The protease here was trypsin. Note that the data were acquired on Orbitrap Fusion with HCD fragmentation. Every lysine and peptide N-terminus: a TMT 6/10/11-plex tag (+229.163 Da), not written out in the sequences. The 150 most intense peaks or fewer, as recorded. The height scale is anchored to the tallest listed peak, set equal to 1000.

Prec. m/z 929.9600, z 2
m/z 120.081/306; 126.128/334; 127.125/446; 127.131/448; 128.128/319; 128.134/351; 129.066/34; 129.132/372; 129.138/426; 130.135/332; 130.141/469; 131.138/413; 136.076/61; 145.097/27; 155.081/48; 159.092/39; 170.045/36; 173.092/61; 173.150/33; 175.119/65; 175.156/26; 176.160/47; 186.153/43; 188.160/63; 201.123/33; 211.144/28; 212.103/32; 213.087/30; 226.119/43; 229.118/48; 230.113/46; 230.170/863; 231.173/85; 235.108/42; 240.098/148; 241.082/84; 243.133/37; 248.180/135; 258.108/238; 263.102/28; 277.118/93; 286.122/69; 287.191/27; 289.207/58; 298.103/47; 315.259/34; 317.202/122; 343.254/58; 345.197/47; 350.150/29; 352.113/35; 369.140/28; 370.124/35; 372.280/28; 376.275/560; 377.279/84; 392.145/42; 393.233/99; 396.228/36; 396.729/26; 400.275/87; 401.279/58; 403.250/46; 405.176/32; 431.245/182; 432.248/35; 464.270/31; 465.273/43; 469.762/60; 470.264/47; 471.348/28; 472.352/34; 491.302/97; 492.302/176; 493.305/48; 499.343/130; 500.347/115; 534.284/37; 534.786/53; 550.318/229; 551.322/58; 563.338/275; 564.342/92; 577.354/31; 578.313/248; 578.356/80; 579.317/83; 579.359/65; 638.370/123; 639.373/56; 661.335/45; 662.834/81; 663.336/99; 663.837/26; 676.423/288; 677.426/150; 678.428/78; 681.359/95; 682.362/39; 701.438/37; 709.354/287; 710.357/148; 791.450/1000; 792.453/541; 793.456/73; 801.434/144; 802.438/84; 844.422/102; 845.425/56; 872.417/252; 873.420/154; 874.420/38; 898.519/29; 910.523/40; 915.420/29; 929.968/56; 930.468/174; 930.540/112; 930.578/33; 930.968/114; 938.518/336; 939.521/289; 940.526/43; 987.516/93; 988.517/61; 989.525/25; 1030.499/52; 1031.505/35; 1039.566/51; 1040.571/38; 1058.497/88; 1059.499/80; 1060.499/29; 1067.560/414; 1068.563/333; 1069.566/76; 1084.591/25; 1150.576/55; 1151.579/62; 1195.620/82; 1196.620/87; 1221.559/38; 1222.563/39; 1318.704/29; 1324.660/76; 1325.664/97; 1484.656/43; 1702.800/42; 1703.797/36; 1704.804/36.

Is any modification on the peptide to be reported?
No modifications to list.

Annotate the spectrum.
m/z 376.275: y1
m/z 491.302: y2
m/z 638.370: y3
m/z 801.434: y4
m/z 987.516: y5
m/z 1150.576: y6
m/z 317.202: b1
m/z 431.245: b2
m/z 578.313: b3
m/z 709.354: b4
m/z 872.417: b5
m/z 1058.497: b6
m/z 1221.559: b7
m/z 289.207: a1
m/z 403.250: a2
m/z 550.318: a3
m/z 681.359: a4
m/z 844.422: a5
m/z 1030.499: a6
m/z 929.968: parent(2+)
m/z 120.081: immonium F
m/z 136.076: immonium Y
m/z 159.092: immonium W
m/z 230.170: tag ion
m/z 126.128: reporter ion
m/z 127.125: reporter ion
m/z 127.131: reporter ion
m/z 128.128: reporter ion
m/z 128.134: reporter ion
m/z 129.132: reporter ion
m/z 129.138: reporter ion
m/z 130.135: reporter ion
m/z 130.141: reporter ion
m/z 131.138: reporter ion
m/z 231.173: tag ion 13C
m/z 377.279: y1 13C
m/z 432.248: b2 13C
m/z 551.322: a3 13C
m/z 579.317: b3 13C
m/z 639.373: y3 13C
m/z 682.362: a4 13C
m/z 710.357: b4 13C
m/z 802.438: y4 13C
m/z 845.425: a5 13C
m/z 873.420: b5 13C
m/z 874.420: b5 13C2
m/z 988.517: y5 13C
m/z 989.525: y5 13C2
m/z 1031.505: a6 13C
m/z 1059.499: b6 13C
m/z 1060.499: b6 13C2
m/z 1151.579: y6 13C
m/z 1222.563: b7 13C

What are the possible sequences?
* SNFMYWYFDK	90%

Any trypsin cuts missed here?
None.

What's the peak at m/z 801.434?
The identity of the m/z 801.434 peak is y4: the last 4 residues (YFDK), charge 1+.

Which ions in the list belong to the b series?
b1, b2, b3, b4, b5, b6 and b7.